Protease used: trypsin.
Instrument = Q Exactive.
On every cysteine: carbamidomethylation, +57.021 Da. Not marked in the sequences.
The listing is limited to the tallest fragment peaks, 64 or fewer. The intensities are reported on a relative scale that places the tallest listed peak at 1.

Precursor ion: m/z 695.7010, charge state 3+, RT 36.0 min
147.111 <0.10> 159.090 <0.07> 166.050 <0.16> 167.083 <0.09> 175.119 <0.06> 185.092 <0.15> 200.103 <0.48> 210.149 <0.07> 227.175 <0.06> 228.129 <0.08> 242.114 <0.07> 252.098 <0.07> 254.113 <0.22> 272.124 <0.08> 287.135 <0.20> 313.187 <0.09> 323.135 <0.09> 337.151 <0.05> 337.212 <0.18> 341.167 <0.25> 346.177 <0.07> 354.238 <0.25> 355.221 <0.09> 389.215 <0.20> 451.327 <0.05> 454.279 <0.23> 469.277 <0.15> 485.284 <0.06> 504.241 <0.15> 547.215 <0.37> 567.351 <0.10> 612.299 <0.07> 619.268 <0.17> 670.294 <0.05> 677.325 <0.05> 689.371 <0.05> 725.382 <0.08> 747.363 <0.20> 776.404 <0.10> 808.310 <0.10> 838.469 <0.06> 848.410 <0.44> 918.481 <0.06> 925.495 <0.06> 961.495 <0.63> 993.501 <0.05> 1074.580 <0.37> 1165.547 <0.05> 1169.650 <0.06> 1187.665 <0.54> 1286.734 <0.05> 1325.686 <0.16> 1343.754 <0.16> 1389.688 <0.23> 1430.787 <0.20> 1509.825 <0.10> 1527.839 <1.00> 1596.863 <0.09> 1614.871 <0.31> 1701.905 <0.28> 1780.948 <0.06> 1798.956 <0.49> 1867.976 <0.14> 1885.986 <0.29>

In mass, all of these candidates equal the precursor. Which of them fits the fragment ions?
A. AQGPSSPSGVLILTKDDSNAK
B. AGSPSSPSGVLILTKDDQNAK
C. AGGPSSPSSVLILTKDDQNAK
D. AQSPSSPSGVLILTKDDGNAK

Answer: D
b and y ions matched: 4 for A, 2 for B, 2 for C and 19 for D.

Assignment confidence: secure
Annotation:
* 147.111 = y1
* 167.083 = internal SP-H2O
* 185.092 = internal SP
* 200.103 = b2
* 227.175 = internal LI
* 242.114 = internal PSG
* 254.113 = internal SPS-H2O
* 272.124 = internal SPS
* 287.135 = b3
* 389.215 = y4
* 504.241 = y5
* 567.351 = internal PSGVLI
* 619.268 = y6
* 747.363 = y7
* 848.410 = y8
* 961.495 = y9
* 993.501 = b11-H2O
* 1074.580 = y10
* 1169.650 = y11-H2O
* 1187.665 = y11
* 1286.734 = y12
* 1343.754 = y13
* 1430.787 = y14
* 1509.825 = y15-H2O
* 1527.839 = y15
* 1596.863 = y16-H2O
* 1614.871 = y16
* 1701.905 = y17
* 1780.948 = y18-H2O
* 1798.956 = y18
* 1885.986 = y19